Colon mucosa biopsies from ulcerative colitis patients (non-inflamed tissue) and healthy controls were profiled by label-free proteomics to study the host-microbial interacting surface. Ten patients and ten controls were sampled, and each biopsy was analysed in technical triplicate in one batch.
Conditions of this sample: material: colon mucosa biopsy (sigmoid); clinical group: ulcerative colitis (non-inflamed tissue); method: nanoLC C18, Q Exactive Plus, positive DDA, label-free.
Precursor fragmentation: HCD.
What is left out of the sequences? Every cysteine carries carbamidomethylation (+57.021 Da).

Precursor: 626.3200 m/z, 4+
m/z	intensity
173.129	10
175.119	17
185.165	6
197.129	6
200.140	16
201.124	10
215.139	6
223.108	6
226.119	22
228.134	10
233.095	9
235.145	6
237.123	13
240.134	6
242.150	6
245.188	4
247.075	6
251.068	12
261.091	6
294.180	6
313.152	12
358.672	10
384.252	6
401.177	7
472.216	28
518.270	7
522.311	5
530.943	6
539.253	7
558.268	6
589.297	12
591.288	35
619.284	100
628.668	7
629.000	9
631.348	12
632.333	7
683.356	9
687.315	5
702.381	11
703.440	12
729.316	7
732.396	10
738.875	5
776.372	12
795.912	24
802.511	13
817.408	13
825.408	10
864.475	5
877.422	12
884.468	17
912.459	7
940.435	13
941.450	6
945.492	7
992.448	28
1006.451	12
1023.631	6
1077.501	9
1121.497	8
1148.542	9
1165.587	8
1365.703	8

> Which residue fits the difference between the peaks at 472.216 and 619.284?
The residue mass of phenylalanine (F) is 147.068, which matches the gap of 147.068.

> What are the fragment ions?
294.180  int(PPV)
313.152  int(PQS)
358.672  b(6)++
401.177  b(3)
472.216  b(4)
530.943  y(15)+++
589.297  y(6)
591.288  a(5)
619.284  b(5)
628.668  y(18)+++
629.000  y(18)+++ M+1
683.356  y(13)++
702.381  y(7)
738.875  y(14)-NH3++
795.912  y(15)++
817.408  y(8)
884.468  a(8)
912.459  b(8)
1165.587  y(11)
1365.703  y(13)

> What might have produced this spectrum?
1) RDEAFPPVPQSLGYKDLGPNSSK	99%

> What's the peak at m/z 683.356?
The ion y(13)++ gives the peak at m/z 683.356; it corresponds to the last 13 residues (SLGYKDLGPNSSK), charge 2+.

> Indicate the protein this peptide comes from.
Calpain-1 catalytic subunit (CAPN1, P07384), residues 57 to 79.